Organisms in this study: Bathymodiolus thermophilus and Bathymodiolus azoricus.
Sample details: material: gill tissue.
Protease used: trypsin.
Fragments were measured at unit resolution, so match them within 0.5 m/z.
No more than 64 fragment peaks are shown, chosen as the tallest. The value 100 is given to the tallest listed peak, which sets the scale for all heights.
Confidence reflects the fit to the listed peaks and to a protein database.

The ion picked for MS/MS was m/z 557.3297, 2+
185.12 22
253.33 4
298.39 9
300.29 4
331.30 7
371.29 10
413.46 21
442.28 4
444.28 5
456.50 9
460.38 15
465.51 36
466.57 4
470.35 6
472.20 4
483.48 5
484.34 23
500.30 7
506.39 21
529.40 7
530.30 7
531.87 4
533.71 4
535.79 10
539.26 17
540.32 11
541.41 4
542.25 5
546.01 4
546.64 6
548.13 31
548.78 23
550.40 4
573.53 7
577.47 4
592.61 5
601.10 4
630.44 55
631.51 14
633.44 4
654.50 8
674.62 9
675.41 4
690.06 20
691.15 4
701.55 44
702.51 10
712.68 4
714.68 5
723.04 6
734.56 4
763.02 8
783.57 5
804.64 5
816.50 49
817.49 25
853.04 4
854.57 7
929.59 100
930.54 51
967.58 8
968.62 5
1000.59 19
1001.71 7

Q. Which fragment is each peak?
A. b2 at 185.12, b3 at 298.39, y3 at 331.30, b4 at 413.46, y4-H2O at 442.28, y9-H2O 2+ at 456.50, y4 at 460.38, y9 2+ at 465.51, b5 at 484.34, b6 at 541.41, precursor-H2O 2+ at 548.13, y5 at 573.53, y6 at 630.44, y6 iso1 at 631.51, b7 at 654.50, y7 at 701.55, y7 iso1 at 702.51, b8 at 783.57, y8 at 816.50, y8 iso1 at 817.49, b9 at 854.57, y9 at 929.59, y9 iso1 at 930.54, b10 at 967.58, b10 iso1 at 968.62, y10 at 1000.59, y10 iso1 at 1001.71

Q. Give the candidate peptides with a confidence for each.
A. IALDAGIEALK (prob. 0.99)

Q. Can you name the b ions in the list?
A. b2, b3, b4, b5, b6, b7, b8, b9 and b10.

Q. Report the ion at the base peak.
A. The annotation at m/z 929.59 is y9, which stands for the last 9 residues (LDAGIEALK), charge 1+.

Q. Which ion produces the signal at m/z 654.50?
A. You are looking at b7 at m/z 654.50, which corresponds to the first 7 residues (IALDAGI), charge 1+.

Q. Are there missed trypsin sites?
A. It has none.